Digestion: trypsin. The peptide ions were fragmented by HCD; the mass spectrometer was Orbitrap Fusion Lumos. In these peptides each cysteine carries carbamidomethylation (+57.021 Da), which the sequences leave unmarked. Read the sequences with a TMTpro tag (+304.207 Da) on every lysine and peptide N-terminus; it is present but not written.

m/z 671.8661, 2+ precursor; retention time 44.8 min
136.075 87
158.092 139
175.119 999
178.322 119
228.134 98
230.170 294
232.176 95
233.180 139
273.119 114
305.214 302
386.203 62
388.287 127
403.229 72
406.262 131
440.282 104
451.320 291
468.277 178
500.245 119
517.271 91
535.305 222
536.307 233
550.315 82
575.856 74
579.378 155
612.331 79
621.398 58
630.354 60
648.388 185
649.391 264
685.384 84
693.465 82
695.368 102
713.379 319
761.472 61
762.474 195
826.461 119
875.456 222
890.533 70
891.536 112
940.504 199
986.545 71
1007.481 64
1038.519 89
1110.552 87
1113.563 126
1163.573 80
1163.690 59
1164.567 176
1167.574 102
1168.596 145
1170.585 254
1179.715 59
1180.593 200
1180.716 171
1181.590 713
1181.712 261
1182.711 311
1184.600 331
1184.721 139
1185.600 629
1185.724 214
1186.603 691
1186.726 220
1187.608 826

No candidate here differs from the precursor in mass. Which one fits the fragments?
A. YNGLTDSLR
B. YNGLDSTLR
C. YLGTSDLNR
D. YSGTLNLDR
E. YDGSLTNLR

Chosen: D (YSGTLNLDR). b and y ions that find a matching peak: 4 for A, 4 for B, 6 for C, 10 for D and 4 for E.

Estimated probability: 0.99
Matched peaks: 175.119 y1, 403.229 y3, 517.271 y4, 630.354 y5, 875.456 y8, 468.277 b1, 612.331 b3, 713.379 b4, 826.461 b5, 940.504 b6, 158.092 y1-NH3, 273.119 y2-NH3, 386.203 y3-NH3, 500.245 y4-NH3, 695.368 b4-H2O, 440.282 a1, 685.384 a4, 136.075 immonium Y, 305.214 intact tag